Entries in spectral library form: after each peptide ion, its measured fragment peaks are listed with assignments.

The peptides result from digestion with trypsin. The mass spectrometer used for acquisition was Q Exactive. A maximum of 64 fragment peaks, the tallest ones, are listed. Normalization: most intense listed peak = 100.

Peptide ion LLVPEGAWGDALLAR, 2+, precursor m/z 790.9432
110.072 Th / 8
120.081 Th / 14
129.103 Th / 10
130.087 Th / 5
136.076 Th / 14
143.118 Th / 6
147.113 Th / 8
157.133 Th / 14
159.092 Th / 6 (W immonium)
169.133 Th / 6 (internal VP-CO)
171.113 Th / 6
175.119 Th / 19 (y1+)
185.129 Th / 17
185.165 Th / 7
197.128 Th / 9 (internal VP)
199.108 Th / 24 (internal PE-CO)
199.180 Th / 58 (a2+)
211.144 Th / 3
215.139 Th / 8
217.137 Th / 3
227.102 Th / 29 (internal PE)
227.175 Th / 100 (b2+)
237.123 Th / 11
242.150 Th / 10
253.130 Th / 5
268.165 Th / 15
270.181 Th / 3
278.113 Th / 3
284.124 Th / 20 (internal PEG)
286.176 Th / 9
310.176 Th / 7
326.243 Th / 6 (b3+)
327.166 Th / 9
341.218 Th / 3
355.161 Th / 21 (internal PEGA)
359.240 Th / 6 (y3+)
381.214 Th / 8
403.232 Th / 5
472.326 Th / 3 (y4+)
494.298 Th / 6
513.245 Th / 8
533.270 Th / 3
541.240 Th / 3 (internal PEGAW)
543.362 Th / 36 (y5+)
545.271 Th / 4
619.320 Th / 3 (y12-H2O++)
628.324 Th / 61 (y12++)
650.389 Th / 8
658.383 Th / 10 (y6+)
677.861 Th / 4 (y13++)
715.410 Th / 47 (y7+)
718.384 Th / 7
763.480 Th / 5
834.511 Th / 10
901.489 Th / 42 (y8+)
905.544 Th / 15
972.527 Th / 11 (y9+)
1029.546 Th / 56 (y10+)
1075.651 Th / 7
1132.678 Th / 16
1158.593 Th / 19 (y11+)
1238.647 Th / 5
1255.641 Th / 89 (y12+)
1396.785 Th / 3
Match probability: 99%

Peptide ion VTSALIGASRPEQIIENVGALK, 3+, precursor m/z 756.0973
171.077 Th / 7
173.128 Th / 19 (a2+)
183.113 Th / 9 (b2-H2O+)
199.180 Th / 6
201.123 Th / 19 (b2+)
227.138 Th / 6
228.134 Th / 6 (internal VGA)
242.113 Th / 16 (internal TSA-H2O)
252.134 Th / 13
260.124 Th / 16 (internal TSA)
260.197 Th / 20 (y2+)
270.145 Th / 20 (b3-H2O+)
272.160 Th / 14 (internal SAL)
313.189 Th / 10
331.235 Th / 9 (y3+)
332.164 Th / 6
341.181 Th / 21 (b4-H2O+)
342.179 Th / 6 (internal NVGA)
345.214 Th / 7
355.197 Th / 7
359.192 Th / 11 (b4+)
372.198 Th / 5 (internal GASR)
373.208 Th / 26 (internal TSAL)
388.255 Th / 25 (y4+)
427.255 Th / 7
444.282 Th / 8 (a5+)
454.267 Th / 10 (b5-H2O+)
472.276 Th / 16 (b5+)
486.289 Th / 9
487.321 Th / 7 (y5+)
598.298 Th / 9
601.368 Th / 8 (y6+)
726.349 Th / 6
730.410 Th / 11 (y7+)
777.435 Th / 13 (y14++)
812.951 Th / 15 (y15++)
836.533 Th / 11
839.443 Th / 10
841.463 Th / 100 (y16++)
843.490 Th / 7 (y8+)
898.007 Th / 57 (y17++)
898.507 Th / 83 (y17++ 13C)
924.527 Th / 5
937.582 Th / 6
939.559 Th / 6 (y9-NH3+)
952.527 Th / 13
954.546 Th / 23 (y18++)
957.523 Th / 7
990.067 Th / 7 (y19++)
1033.584 Th / 22 (y20++)
1065.598 Th / 5
1068.593 Th / 8
1081.563 Th / 5
1084.116 Th / 5 (y21++)
1084.609 Th / 17
1181.681 Th / 5
1194.654 Th / 5
1195.633 Th / 9
1294.685 Th / 6
1310.726 Th / 8
1422.727 Th / 7
1507.814 Th / 5
1508.826 Th / 5
1535.802 Th / 10
Match probability: 99%

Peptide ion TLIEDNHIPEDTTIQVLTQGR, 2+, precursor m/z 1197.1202
175.119 Th / 19 (y1+)
187.144 Th / 1 (a2+)
215.139 Th / 4 (b2+)
223.155 Th / 3 (internal HI-CO)
232.140 Th / 1 (y2+)
251.149 Th / 1 (internal HI)
252.108 Th / 3 (internal NH)
328.223 Th / 1 (b3+)
365.193 Th / 3 (internal NHI)
367.135 Th / 2 (internal DNH)
461.246 Th / 4 (y4+)
496.178 Th / 3 (internal EDNH)
513.306 Th / 1
516.240 Th / 3
574.329 Th / 4 (y5+)
581.267 Th / 1
609.261 Th / 5
647.329 Th / 1
673.398 Th / 1 (y6+)
686.335 Th / 1 (b6+)
722.344 Th / 3
728.373 Th / 1
734.455 Th / 10
751.368 Th / 1
778.374 Th / 4
779.396 Th / 5
795.399 Th / 17 (a7+)
801.456 Th / 4 (y7+)
805.384 Th / 6 (b7-H2O+)
806.373 Th / 5 (b7-NH3+)
823.395 Th / 33 (b7+)
891.463 Th / 4
908.479 Th / 7 (a8+)
911.973 Th / 1
918.476 Th / 3 (b8-H2O+)
919.458 Th / 4 (b8-NH3+)
920.443 Th / 1
936.478 Th / 24 (b8+)
938.473 Th / 1
1015.590 Th / 2 (y9+)
1068.552 Th / 5
1116.636 Th / 10 (y10+)
1139.571 Th / 3
1179.581 Th / 19
1180.565 Th / 6
1188.616 Th / 5
1231.663 Th / 5 (y11+)
1288.606 Th / 1
1312.747 Th / 1
1318.645 Th / 1
1328.776 Th / 1
1360.691 Th / 3
1388.703 Th / 1
1413.728 Th / 3
1439.745 Th / 3 (y13-H2O+)
1440.744 Th / 5 (y13-NH3+)
1457.759 Th / 100 (y13+)
1479.775 Th / 5
1480.803 Th / 3
1570.839 Th / 10 (y14+)
1572.831 Th / 3
1593.800 Th / 1
1607.774 Th / 1
1707.879 Th / 1
Match probability: 99%